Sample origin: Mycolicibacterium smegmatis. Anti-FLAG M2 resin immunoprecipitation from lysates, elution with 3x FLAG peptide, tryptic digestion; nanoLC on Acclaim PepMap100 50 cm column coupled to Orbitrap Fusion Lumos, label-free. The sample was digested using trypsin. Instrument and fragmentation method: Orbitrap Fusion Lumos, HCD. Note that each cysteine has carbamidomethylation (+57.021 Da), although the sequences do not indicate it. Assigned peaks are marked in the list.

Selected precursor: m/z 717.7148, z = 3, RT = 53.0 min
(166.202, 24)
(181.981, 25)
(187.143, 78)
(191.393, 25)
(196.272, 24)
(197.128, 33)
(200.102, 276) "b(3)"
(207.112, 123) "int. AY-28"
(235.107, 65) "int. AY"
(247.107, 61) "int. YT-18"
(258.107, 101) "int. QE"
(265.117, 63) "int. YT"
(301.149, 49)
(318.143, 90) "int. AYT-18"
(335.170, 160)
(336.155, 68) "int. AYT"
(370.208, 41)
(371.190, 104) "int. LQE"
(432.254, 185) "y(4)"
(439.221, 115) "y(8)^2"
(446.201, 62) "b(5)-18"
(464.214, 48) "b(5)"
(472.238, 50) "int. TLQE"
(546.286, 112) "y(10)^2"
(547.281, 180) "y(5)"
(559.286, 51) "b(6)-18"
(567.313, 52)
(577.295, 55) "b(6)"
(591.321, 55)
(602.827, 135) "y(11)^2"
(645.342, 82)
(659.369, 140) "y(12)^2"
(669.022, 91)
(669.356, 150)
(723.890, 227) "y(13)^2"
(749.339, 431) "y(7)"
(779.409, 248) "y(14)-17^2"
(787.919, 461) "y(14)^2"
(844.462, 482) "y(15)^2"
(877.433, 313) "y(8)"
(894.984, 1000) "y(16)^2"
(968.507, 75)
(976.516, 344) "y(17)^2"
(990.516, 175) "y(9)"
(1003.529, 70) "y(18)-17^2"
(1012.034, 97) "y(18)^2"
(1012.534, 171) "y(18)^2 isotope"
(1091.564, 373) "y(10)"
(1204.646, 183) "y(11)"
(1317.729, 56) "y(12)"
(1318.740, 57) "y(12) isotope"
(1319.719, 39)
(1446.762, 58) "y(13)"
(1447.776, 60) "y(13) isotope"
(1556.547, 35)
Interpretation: GAAYTLQELLTIKSDDTVGR
Confidence: 99%
Modifications: none
Molecular formula: C93H155N25O33
Calculated monoisotopic mass: 2150.1219 Da
Share of listed intensity explained: 87%
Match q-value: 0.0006
Precursor neutral mass: 2150.123 Da
Termini: one end was not made by the enzyme
Order not fixed by the main ion series: G1-A2, S14-D15, T17-R20